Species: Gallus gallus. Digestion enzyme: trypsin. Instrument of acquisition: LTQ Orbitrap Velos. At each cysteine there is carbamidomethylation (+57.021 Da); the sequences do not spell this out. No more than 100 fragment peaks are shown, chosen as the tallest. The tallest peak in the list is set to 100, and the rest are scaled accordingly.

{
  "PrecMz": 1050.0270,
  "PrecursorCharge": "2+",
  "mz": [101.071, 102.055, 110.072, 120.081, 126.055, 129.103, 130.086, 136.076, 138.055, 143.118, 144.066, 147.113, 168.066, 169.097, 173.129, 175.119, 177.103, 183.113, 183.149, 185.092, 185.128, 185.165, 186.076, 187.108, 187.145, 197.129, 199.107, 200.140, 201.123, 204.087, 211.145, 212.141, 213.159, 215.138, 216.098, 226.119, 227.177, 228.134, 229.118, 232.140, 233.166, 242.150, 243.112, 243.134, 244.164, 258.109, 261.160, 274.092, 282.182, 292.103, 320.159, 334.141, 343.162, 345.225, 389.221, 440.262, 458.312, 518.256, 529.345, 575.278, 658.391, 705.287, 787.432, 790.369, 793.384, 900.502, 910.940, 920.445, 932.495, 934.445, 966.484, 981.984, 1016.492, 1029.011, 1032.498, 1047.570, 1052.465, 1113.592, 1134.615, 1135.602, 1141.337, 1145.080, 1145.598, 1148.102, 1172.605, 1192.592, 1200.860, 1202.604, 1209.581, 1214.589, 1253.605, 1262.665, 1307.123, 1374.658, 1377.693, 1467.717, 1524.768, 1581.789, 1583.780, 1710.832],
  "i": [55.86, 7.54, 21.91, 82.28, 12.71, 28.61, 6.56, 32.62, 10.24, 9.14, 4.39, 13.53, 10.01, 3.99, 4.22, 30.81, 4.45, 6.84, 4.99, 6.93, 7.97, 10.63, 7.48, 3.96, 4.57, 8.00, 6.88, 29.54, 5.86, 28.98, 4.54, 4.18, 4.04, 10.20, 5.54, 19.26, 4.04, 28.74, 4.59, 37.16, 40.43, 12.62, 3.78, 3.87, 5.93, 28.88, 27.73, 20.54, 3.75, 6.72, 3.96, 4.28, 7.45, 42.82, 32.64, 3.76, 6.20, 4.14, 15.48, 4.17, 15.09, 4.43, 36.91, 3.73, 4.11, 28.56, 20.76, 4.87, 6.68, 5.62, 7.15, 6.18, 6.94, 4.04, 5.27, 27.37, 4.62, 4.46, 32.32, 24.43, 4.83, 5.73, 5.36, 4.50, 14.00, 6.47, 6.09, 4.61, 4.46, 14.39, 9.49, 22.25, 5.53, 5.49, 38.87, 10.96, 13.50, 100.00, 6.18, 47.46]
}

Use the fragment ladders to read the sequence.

The neutral mass calculated from the precursor m/z 1050.0270 and charge 2+ is 2098.039 Da.

y ladder (C-terminus first), start = water + proton (19.018):
y1 175.119: +156.101 = R
y2 232.140: +57.021 = G
y3 345.225: +113.085 = L/I
y4 458.312: +113.087 = L/I
y5 529.345: +71.033 = A
y6 658.391: +129.046 = E
y7 787.432: +129.041 = E
y8 900.502: +113.070 = L/I
y9 1047.570: +147.068 = F
y10 1134.615: +87.045 = S
y11 1262.665: +128.050 = Q
y12 1377.693: +115.028 = D
y13 1524.768: +147.075 = F
y14 1581.789: +57.021 = G
y15 1710.832: +129.043 = E
Step from the last y ion to MH+: 388.21 = a gap (residues unknown)

Start at 1.007 (a proton) and follow the b series from the N-terminus:
b2 261.160: +260.153 = tentatively F + L/I, order unknown
b3 389.221: +128.061 = Q
b4 518.256: +129.035 = E
b5 575.278: +57.022 = G
b 1052.465: +477.187 = a gap (residues unknown)

Reading, N- to C-terminus: <260.153>QEGFDQSFLEEALLGR (unresolved stretches are given as masses). Read L as L or I.

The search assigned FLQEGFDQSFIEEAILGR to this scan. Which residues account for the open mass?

Gap 260.153 -> FL (260.152)
The peptide's calculated mass is 2098.037 Da.

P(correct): 99%
Matched peaks: 101.071 (immonium Q), 102.055 (immonium E), 120.081 (immonium F), 175.119 (y1), 185.128 (internal-AI), 215.138 (internal-IE-CO), 216.098 (internal-QS), 227.177 (internal-IL), 232.140 (y2), 233.166 (a2), 242.150 (internal-LQ), 243.134 (internal-IE), 258.109 (internal-QE), 261.160 (b2), 334.141 (internal-EGF), 345.225 (y3), 389.221 (b3), 458.312 (y4), 518.256 (b4), 529.345 (y5), 575.278 (b5), 658.391 (y6), 787.432 (y7), 900.502 (y8), 910.940 (y16-H2O++), 1047.570 (y9), 1052.465 (b9), 1134.615 (y10), 1262.665 (y11), 1377.693 (y12), 1524.768 (y13), 1581.789 (y14), 1710.832 (y15)